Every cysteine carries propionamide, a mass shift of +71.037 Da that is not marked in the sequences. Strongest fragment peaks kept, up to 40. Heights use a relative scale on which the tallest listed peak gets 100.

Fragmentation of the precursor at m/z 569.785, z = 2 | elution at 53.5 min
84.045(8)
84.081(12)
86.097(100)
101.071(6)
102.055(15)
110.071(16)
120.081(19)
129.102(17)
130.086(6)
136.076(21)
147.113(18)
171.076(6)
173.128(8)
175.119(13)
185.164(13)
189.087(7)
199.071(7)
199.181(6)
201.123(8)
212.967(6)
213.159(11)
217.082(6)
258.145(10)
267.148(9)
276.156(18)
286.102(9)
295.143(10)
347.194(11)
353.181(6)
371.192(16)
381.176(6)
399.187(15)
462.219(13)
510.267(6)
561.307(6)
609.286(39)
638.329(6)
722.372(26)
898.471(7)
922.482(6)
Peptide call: ESSLLFDAEK
ID confidence: 99%
Modifications: none
Chemical formula: C50H79N11O19
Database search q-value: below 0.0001
Source protein: Aminopeptidase (ERAP1, A0AAA9S835)
Protein positions: 340-349
Species: Bos taurus
Stretches of unproven order: E1-S2, S3-L4
Fragment ions:
84.045(8) [immonium E-H2O]
84.081(12) [immonium K-NH3]
86.097(100) [immonium L/I]
101.071(6) [?]
102.055(15) [a1]
110.071(16) [?]
120.081(19) [immonium F]
129.102(17) [y1-H2O]
130.086(6) [y1-NH3]
136.076(21) [?]
147.113(18) [y1]
171.076(6) [?]
173.128(8) [SL-CO internal]
175.119(13) [?]
185.164(13) [?]
189.087(7) [a2]
199.071(7) [b2-H2O]
199.181(6) [?]
201.123(8) [SL internal]
212.967(6) [?]
213.159(11) [?]
217.082(6) [b2]
258.145(10) [y2-H2O]
267.148(9) [?]
276.156(18) [y2]
286.102(9) [b3-H2O]
295.143(10) [?]
347.194(11) [y3]
353.181(6) [y6-NH3²⁺]
371.192(16) [?]
381.176(6) [?]
399.187(15) [b4-H2O]
462.219(13) [y4]
510.267(6) [?]
561.307(6) [?]
609.286(39) [y5]
638.329(6) [?]
722.372(26) [y6]
898.471(7) [?]
922.482(6) [y8]

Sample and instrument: Source organism: Bos taurus. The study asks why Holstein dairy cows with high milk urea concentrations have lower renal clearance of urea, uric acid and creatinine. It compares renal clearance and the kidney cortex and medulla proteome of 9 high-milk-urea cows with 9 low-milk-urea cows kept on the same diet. Conditions of this sample: strain: German Holstein; material: kidney cortex and medulla; medium: total mixed ration, 15% crude protein. The digestion used trypsin. Mass spectrometer: Q Exactive HF.